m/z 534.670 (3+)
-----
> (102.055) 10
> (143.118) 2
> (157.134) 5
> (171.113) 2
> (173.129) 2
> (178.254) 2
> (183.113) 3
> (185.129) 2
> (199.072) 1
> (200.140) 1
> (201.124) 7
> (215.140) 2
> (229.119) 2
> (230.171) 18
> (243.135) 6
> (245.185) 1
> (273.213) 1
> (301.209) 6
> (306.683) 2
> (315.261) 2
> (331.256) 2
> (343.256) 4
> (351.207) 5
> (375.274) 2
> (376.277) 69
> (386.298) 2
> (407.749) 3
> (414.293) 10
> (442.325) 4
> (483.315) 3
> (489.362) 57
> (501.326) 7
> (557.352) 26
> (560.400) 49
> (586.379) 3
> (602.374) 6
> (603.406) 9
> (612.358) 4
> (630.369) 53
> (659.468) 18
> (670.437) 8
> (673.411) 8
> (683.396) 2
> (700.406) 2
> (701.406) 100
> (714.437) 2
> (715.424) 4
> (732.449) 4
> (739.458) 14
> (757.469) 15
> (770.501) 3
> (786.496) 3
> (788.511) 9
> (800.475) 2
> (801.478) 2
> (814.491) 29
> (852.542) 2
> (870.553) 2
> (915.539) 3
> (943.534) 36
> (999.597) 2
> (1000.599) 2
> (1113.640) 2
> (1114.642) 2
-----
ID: [TMT6plex]-LVDISLENLK[TMT6plex]
Chance of being right: 99%
Close rivals: none
Intensity explained: 43%; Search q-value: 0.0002; Organism: Desulfitobacterium hafniense; Observed mass: 1600.988 Da; Residues whose order the peaks leave open: none
Peak identities:
102.055,imm. E
173.129,IS-28 internal
183.113,IS-18 internal
201.124,IS internal
215.140,LE-28 internal
229.119,DI internal
230.171,cleaved tag
243.135,LE internal
245.185,y2^2
315.261,a1
343.256,b1
376.277,y1
442.325,b2
489.362,y2
557.352,b3
586.379,y3-17
603.406,y3
670.437,b4
714.437,y4-18
715.424,y4-17
732.449,y4
739.458,b5-18
757.469,b5
852.542,b6-18
870.553,b6
915.539,y6-17
999.597,b7
1000.599,b7+i
1113.640,b8
1114.642,b8+i

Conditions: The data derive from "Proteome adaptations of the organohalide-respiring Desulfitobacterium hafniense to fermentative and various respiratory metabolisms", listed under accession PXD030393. Species sampled: Desulfitobacterium hafniense DCB-2. Recorded for this sample: strain: DCB-2; material: cells; extract: OFF-Gel peptide fraction; fraction: 02. Enzymatic digestion was performed using trypsin. Spectra from Orbitrap Fusion Lumos, fragmentation method HCD.